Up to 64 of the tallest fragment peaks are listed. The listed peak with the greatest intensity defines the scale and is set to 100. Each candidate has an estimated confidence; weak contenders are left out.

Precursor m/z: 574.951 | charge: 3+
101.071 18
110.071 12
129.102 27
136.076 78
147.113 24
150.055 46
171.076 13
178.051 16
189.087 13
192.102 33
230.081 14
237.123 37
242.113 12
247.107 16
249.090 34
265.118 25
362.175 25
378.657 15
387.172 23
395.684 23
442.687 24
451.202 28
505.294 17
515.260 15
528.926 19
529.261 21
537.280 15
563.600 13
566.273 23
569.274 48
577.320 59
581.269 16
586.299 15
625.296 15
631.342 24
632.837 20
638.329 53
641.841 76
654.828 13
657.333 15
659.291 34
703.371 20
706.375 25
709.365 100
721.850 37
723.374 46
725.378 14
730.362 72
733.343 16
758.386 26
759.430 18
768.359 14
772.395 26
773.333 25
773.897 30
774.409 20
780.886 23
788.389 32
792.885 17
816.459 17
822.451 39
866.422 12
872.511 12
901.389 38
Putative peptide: C[Carbamidomethyl]RDLNNQLATAM[Dioxidation]RK [high, 85%]
Mods: carbamidomethylation on C1 and dioxidation on M12; Intensity explained: 29%; Bond coverage: 7 of 13; Precursor neutral mass: 1721.831 Da; Order not shown by the fragments: C1-N5, A11-R13
Peak identities: imm Q 101.071 | y1-H2O 129.102 | y1 147.113 | b6-NH3²⁺ 378.657 | b6²⁺ 387.172 | b7-NH3²⁺ 442.687 | b7²⁺ 451.202 | y4 537.280 | prec-NH3³⁺ 569.274 | y5 638.329 | b5 659.291 | y6 709.365 | b6 773.333 | y7 822.451 | b7 901.389

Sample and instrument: The sample is from Caenorhabditis elegans. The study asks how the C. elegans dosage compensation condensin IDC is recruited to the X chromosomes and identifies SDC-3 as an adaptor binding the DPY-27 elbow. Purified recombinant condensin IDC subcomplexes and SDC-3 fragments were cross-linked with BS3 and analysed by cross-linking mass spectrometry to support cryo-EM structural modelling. Conditions of this sample: treatment: BS3 cross-linking; dose: 0.5 mM BS3; extract: in-gel trypsin digest of cross-linked bands. Digestion: trypsin. Instrument used: Orbitrap Ascend.